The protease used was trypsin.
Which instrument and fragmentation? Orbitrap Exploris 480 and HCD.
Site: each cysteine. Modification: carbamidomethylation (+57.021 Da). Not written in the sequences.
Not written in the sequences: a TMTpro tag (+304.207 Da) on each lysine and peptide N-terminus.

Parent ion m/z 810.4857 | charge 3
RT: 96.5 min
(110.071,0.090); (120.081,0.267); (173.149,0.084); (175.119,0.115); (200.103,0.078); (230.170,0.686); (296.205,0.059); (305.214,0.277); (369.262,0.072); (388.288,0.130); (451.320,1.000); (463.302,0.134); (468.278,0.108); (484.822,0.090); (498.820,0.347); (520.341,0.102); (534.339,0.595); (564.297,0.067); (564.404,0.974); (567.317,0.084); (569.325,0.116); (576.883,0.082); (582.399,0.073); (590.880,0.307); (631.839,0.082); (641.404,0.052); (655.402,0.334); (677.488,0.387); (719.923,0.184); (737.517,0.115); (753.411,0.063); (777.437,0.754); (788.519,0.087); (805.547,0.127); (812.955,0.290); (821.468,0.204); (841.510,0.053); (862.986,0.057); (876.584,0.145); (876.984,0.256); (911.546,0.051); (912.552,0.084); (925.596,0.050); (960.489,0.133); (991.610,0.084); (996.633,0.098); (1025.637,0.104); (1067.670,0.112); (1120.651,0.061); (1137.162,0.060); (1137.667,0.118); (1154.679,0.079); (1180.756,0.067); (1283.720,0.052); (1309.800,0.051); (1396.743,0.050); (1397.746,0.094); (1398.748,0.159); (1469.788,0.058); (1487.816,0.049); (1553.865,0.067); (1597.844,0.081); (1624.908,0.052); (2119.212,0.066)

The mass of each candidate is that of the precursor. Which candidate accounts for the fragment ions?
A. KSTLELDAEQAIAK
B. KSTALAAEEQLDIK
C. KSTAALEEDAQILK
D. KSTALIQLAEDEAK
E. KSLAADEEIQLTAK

Final answer: C, KSTAALEEDAQILK.

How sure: 99%
Annotated peaks: 451.320: y1 | 564.404: y2 | 677.488: y3 | 805.547: y4 | 876.584: y5 | 991.610: y6 | 1120.651: y7 | 737.517: b1 | 369.262: b1++ | 925.596: b3 | 463.302: b3++ | 996.633: b4 | 498.820: b4++ | 1067.670: b5 | 534.339: b5++ | 1180.756: b6 | 590.880: b6++ | 1309.800: b7 | 655.402: b7++ | 719.923: b8++ | 1553.865: b9 | 777.437: b9++ | 1624.908: b10 | 812.955: b10++ | 876.984: b11++ | 788.519: y4-NH3 | 1487.816: y11-NH3 | 200.103: int. AQ | 305.214: cleaved tag